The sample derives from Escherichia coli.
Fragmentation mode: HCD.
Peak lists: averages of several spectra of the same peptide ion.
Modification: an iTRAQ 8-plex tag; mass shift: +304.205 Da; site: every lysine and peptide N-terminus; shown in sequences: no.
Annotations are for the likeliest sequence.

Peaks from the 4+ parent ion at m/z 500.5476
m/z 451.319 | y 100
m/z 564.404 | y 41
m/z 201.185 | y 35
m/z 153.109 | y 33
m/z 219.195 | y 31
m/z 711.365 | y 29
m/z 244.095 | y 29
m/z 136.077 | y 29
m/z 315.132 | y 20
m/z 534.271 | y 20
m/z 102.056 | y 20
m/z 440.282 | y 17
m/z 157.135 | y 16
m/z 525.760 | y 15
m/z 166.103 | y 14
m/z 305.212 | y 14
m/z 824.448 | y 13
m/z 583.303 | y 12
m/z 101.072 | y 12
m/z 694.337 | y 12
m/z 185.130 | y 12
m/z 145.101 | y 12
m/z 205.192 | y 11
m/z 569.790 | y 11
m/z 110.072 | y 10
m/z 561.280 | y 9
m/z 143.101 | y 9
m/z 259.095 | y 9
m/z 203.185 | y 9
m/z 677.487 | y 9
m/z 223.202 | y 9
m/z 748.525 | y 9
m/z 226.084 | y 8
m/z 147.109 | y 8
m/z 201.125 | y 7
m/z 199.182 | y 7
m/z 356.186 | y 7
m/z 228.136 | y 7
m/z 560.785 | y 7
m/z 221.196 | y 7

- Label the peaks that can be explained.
  101.072	immonium Q
102.056	immonium E
136.077	immonium Y
305.212	intact tag
315.132	NEA internal
451.319	y1
564.404	y2
677.487	y3
694.337	b3-NH3
711.365	b3
748.525	y4
824.448	b4

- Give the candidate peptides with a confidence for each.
  QYDINEAIALLK
Confidence: 99%